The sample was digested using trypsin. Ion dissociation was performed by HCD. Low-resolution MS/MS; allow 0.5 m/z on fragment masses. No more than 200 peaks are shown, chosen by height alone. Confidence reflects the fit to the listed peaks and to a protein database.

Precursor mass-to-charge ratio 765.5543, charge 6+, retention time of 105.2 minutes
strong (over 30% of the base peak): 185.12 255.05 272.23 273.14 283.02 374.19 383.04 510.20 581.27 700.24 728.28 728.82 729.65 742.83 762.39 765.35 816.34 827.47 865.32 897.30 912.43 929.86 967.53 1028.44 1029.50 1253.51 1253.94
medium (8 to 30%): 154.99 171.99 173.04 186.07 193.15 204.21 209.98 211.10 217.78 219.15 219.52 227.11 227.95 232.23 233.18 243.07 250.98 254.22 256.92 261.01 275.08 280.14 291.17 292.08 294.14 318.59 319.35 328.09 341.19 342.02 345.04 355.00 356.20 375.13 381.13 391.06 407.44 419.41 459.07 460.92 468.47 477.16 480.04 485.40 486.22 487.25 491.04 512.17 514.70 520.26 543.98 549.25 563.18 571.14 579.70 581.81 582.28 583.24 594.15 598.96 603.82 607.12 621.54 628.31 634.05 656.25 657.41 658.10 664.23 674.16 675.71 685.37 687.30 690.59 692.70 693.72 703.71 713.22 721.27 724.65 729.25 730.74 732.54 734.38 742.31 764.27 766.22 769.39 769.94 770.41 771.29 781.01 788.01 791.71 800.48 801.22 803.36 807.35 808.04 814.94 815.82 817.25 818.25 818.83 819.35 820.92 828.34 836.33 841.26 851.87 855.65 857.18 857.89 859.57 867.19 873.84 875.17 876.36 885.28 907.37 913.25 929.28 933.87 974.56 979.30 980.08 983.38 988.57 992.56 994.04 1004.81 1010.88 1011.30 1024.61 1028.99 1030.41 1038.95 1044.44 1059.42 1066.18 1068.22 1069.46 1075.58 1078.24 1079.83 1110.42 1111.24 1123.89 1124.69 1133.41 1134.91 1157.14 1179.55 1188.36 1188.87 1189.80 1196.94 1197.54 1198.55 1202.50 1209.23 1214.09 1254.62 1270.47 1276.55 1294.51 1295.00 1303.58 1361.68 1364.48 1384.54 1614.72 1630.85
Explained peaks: 728.28 b6, 1028.44 y8, 581.27 b5, 1253.51 y20++, 510.20 b4, 827.47 b7, 383.04 y3, 828.34 b7 isotope, 1630.85 y13, 294.14 b2, 563.18 b5-H2O
Possible identities:
  [Carbamyl]-LHTDAFVPGQPFELQFLVLENEYQVFVNNKPIC[Carbamidomethyl]QFAHR, 0.35
Measured neutral mass: 4587.282 Da